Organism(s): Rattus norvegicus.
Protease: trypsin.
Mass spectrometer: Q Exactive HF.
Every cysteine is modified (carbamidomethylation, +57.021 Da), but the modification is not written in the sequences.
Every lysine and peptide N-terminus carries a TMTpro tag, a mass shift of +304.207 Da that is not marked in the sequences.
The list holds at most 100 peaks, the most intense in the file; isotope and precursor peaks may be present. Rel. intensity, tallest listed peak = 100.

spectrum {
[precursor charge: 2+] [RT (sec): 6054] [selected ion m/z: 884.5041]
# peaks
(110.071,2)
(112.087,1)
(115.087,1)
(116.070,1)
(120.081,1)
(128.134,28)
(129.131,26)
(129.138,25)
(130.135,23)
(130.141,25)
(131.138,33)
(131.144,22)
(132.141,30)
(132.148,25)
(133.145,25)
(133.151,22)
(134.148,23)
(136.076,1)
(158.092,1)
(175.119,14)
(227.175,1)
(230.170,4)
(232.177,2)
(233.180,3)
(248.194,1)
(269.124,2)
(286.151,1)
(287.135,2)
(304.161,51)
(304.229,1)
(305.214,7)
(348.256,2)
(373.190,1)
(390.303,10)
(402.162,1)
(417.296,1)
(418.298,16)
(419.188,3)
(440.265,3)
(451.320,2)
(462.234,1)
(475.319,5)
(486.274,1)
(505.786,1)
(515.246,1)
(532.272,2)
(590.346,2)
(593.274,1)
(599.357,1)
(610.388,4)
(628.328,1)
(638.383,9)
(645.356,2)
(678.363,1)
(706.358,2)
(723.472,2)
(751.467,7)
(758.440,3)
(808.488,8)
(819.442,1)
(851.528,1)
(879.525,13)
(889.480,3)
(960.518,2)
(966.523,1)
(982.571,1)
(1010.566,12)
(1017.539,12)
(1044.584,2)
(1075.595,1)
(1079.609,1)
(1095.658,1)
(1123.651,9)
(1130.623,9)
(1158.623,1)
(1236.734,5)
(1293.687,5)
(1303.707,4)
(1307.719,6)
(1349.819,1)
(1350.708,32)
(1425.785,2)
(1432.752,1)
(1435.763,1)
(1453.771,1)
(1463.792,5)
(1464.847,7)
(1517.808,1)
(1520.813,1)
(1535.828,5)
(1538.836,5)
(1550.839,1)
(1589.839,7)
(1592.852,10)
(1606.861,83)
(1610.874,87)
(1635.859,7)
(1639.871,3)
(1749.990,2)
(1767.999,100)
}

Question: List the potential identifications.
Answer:
#1 IGYLGAMLLLDER | 0.99

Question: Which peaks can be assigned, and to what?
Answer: 1767.999 = precursor+, 304.161 = y2+, 131.138 = reporter ion, 1350.708 = y12+, 132.141 = reporter ion, 128.134 = reporter ion, 129.131 = reporter ion, 129.138 = reporter ion, 130.141 = reporter ion, 132.148 = reporter ion, 133.145 = reporter ion, 130.135 = reporter ion, 134.148 = reporter ion, 133.151 = reporter ion, 131.144 = reporter ion, 418.298 = b1+, 175.119 = y1+, 879.525 = b6+, 1010.566 = b7+, 1017.539 = y9+, 390.303 = a1+, 638.383 = b3+, 1123.651 = b8+, 1130.623 = y10+, 808.488 = b5+, 1464.847 = b11+, 305.214 = tag ion, 751.467 = b4+, 475.319 = b2+, 1293.687 = y11+, 1236.734 = b9+, 610.388 = a3+, 758.440 = y6+, 889.480 = y7+, 419.188 = y3+, 960.518 = y8+, 645.356 = y5+, 287.135 = y2-NH3+, 532.272 = y4+, 723.472 = a4+, 402.162 = y3-NH3+, 286.151 = y2-H2O+, 158.092 = y1-NH3+, 1349.819 = b10+, 515.246 = y4-NH3+, 373.190 = int(LGAM), 112.087 = immonium R-NH3, 851.528 = a6+, 136.076 = immonium Y, 982.571 = a7+, 1095.658 = a8+, 227.175 = int(LL), 628.328 = y5-NH3+